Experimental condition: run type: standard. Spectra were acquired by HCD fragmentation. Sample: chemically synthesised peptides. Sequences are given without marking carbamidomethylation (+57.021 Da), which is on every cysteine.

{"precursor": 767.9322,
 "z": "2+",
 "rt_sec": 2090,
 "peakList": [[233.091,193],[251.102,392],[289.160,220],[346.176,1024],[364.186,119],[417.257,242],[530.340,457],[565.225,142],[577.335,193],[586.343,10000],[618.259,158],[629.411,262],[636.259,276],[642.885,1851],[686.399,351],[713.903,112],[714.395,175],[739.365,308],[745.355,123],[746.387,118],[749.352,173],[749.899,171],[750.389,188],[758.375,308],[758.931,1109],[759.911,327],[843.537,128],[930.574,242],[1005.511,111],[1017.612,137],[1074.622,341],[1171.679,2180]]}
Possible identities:
- YSLPGSSTLVLKNR, 99%
Molecular formula: C68H115N19O21
Theoretical neutral mass: 1533.8515 Da
Intensity explained: 88%
Bond coverage: 11 of 13
Residues whose order the peaks leave open: T8-L9, N13-R14
Ion assignments: 586.343: y11++; 1171.679: y11; 642.885: y12++; 758.931: p-H2O++; 346.176: b3-H2O; 530.340: y4; 251.102: b2; 686.399: y13++; 1074.622: y10; 629.411: y5; 930.574: y8; 417.257: y3; 289.160: y2; 233.091: b2-H2O; 577.335: y11-H2O++; 1017.612: y9; 843.537: y7; 364.186: b3